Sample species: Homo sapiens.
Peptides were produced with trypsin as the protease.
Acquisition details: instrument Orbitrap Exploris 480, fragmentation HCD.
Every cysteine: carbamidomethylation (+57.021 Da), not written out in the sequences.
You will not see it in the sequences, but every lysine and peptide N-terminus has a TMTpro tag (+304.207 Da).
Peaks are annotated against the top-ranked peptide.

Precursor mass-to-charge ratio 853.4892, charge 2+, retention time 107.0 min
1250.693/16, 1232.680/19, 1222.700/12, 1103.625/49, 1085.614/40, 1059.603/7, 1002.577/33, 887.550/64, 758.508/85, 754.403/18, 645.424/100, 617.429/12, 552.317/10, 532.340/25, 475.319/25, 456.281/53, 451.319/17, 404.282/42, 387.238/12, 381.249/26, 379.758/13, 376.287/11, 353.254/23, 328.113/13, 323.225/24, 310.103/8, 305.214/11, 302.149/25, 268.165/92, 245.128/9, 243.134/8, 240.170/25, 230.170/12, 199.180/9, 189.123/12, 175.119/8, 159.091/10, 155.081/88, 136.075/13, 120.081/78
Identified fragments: b4 at 645.424 | int(PGL) at 268.165 | int(PG) at 155.081 | b5 at 758.508 | Imm-F at 120.081 | b6 at 887.550 | y5 at 456.281 | b8 at 1103.625 | b1 at 404.282 | b8-H2O at 1085.614 | b7 at 1002.577 | int(PGLL) at 381.249 | b3 at 532.340 | b2 at 475.319 | int(FPG) at 302.149 | b9-H2O at 1232.680 | b9 at 1250.693 | a9 at 1222.700 | a4 at 617.429 | y2 at 189.123 | intact tag at 305.214 | a1 at 376.287 | int(FP) at 245.128 | int(LE) at 243.134
Sequence: VAGLLEDTFPGLLG
Certainty: 99%
Modifications: only the fixed ones | Calculated monoisotopic mass: 1704.9623 Da | Error: +0.9 ppm | Cleavages seen: 10 of 13 | Protein's organism: Homo sapiens | Peptide ends: one end was not made by the enzyme